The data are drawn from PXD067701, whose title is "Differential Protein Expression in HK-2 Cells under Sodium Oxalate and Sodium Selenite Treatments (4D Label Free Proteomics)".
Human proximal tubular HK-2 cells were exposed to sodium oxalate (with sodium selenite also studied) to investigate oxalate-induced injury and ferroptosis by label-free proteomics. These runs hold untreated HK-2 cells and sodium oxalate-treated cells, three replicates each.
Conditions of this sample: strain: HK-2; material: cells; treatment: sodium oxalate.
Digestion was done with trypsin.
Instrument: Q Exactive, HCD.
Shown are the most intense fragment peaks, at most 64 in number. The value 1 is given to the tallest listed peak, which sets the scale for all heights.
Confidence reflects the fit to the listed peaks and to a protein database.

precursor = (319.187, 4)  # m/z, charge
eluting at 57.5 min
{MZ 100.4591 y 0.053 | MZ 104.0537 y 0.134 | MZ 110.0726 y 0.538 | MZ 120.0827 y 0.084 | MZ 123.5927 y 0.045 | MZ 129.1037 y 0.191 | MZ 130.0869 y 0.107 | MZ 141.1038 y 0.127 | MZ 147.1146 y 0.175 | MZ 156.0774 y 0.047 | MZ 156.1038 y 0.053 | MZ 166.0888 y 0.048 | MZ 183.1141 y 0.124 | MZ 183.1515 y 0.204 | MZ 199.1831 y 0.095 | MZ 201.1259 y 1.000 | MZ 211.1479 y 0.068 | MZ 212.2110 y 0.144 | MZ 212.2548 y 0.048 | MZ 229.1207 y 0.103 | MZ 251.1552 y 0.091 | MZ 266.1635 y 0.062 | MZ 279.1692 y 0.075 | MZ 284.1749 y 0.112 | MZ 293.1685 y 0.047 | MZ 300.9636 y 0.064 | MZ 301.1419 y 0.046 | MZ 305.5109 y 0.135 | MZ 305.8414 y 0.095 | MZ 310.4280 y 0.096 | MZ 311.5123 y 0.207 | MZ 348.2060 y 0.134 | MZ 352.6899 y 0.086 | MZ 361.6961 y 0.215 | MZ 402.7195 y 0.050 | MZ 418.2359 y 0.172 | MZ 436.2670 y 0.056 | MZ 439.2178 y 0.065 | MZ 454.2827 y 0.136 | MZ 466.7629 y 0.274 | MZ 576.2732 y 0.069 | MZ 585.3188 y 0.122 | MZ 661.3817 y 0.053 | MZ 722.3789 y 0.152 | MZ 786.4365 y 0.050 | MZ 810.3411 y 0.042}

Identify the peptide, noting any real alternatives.
DLLPLHMGLHK
Probability: 0.99

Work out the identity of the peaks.
201.1259,a2
110.0726,immonium H
466.7629,y8++
361.6961,y6++
311.5123,y8+++
183.1515,internal-LP-CO
129.1037,y1-H2O
147.1146,y1
418.2359,y7++
722.3789,y6
454.2827,y4
104.0537,immonium M
348.2060,internal-PLH
585.3188,y5
284.1749,y2
130.0869,y1-NH3
229.1207,b2
251.1552,internal-LH
211.1479,internal-LP
439.2178,internal-LHMG
266.1635,y2-H2O
293.1685,y5++

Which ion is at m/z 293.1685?
m/z 293.1685, ion y5++, the last 5 residues (MGLHK), charge 2+.

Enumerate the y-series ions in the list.
y1, y2, y4, y5, y6, y7 and y8.